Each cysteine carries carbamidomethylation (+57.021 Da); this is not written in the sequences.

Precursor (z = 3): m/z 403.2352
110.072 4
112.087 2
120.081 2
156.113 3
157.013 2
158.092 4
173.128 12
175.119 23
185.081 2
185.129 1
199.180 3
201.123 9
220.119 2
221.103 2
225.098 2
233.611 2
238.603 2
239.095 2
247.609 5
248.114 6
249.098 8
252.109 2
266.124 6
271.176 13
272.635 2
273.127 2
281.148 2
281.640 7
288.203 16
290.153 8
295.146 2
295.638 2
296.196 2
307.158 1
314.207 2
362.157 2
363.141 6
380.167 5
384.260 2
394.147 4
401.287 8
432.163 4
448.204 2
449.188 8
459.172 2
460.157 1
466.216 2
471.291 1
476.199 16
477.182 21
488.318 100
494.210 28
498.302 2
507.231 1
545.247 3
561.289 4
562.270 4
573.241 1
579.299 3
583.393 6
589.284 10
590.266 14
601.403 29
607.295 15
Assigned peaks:
H immonium	110.072
R-NH3 immonium	112.087
y1-NH3	158.092
internal-LS-CO	173.128
y1	175.119
internal-LS	201.123
b4-H2O++	238.603
b4-NH3++	239.095
b4++	247.609
b2-H2O	248.114
b2-NH3	249.098
internal-HN	252.109
b2	266.124
y2-NH3	271.176
y2	288.203
b5-H2O++	295.146
b5-NH3++	295.638
internal-LLS-H2O	296.196
internal-LLS	314.207
b3-H2O	362.157
b3-NH3	363.141
b3	380.167
y3-NH3	384.260
y3	401.287
a4	466.216
y4-NH3	471.291
b4-H2O	476.199
b4-NH3	477.182
y4	488.318
b4	494.210
a5	579.299
y5-H2O	583.393
b5-H2O	589.284
b5-NH3	590.266
y5	601.403
b5	607.295
Rank 1: QHNNLLSILR
Estimated confidence: 99%
Next best: n/a
Modified residues: none | Elemental formula: C52H90N18O15 | Calculated mass: 1206.6833 Da | Mass error: +0.4 ppm | Intensity explained: 83% | Backbone bonds with an ion: 8 of 9 | Neutral mass: 1206.684 Da | Order not fixed by the main ion series: Q1-H2

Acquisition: The specimen is from Sus scrofa domesticus. Sample details: material: cerebellar synaptosome AMPA receptor complexes; treatment: GluA4 nanobody (Nb74) pull-down. Proteolytic enzyme: trypsin. Note that the data were acquired on Q Exactive Plus with HCD fragmentation.